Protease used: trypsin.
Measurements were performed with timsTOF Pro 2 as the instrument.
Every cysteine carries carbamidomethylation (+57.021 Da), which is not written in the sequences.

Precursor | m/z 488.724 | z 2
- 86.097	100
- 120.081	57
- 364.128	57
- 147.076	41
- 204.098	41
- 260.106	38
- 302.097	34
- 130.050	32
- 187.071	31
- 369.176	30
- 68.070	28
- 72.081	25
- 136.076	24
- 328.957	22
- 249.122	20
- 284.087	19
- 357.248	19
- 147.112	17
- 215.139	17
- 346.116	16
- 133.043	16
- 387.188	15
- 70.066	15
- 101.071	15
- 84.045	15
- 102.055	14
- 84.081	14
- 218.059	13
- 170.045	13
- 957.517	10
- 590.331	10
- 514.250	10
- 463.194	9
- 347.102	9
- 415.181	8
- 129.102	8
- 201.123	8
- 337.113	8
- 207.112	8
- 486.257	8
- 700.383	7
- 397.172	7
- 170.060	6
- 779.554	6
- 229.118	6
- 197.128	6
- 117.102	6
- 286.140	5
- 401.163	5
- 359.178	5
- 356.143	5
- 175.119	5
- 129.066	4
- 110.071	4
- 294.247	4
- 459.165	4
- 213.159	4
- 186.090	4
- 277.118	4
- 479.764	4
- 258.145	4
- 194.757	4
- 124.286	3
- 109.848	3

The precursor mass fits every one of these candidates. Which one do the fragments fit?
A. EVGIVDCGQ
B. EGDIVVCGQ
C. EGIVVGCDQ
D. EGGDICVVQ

Option B, EGDIVVCGQ. A count of matched b and y ions gives 5 for A, 8 for B, 2 for C and 2 for D.

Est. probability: 99%
Annotated peaks: y1 at 147.076; y2 at 204.098; y3 at 364.128; y4 at 463.194; b2 at 187.071; b3 at 302.097; b4 at 415.181; b5 at 514.250; y1-18 at 129.066; y1-17 at 130.050; y3-18 at 346.116; y3-17 at 347.102; b3-18 at 284.087; b4-18 at 397.172; a1 at 102.055; a4 at 387.188; a5 at 486.257; internal DI-28 at 201.123; internal IV at 213.159; internal CG at 218.059; internal DI at 229.118; internal VC at 260.106; internal GDI at 286.140; immonium V at 72.081; immonium E-18 at 84.045; immonium L/I at 86.097; immonium Q at 101.071; immonium C(cam) at 133.043